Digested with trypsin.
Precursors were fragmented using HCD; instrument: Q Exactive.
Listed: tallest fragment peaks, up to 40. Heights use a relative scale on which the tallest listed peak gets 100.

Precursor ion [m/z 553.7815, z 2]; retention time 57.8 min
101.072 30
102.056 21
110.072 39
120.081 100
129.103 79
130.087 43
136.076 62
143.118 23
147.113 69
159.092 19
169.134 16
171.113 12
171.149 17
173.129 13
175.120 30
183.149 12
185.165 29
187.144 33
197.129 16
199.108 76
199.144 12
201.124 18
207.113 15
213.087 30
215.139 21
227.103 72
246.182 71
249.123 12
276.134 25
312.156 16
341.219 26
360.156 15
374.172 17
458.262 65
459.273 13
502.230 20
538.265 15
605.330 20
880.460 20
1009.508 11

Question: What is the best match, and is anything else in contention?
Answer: PEFQFPDVK
Probability correct: 99%

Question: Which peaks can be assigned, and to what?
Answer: 101.072 Q immonium; 102.056 E immonium; 120.081 F immonium; 129.103 y1-H2O; 130.087 y1-NH3; 147.113 y1; 199.108 a2; 213.087 int(PD); 227.103 b2; 246.182 y2; 276.134 int(FQ); 312.156 int(PDV); 360.156 int(FPD); 374.172 b3; 458.262 y4; 502.230 b4; 605.330 y5; 880.460 y7; 1009.508 y8

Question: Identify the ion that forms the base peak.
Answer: The ion at m/z 120.081 is F immonium, corresponding to the immonium ion of phenylalanine.

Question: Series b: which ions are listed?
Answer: b2, b3 and b4.

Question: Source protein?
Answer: ATP synthase-coupling factor 6, mitochondrial (ATPsynCF6, Q24407), residues 89 to 97.

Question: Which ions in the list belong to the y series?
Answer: y1, y2, y4, y5, y7 and y8.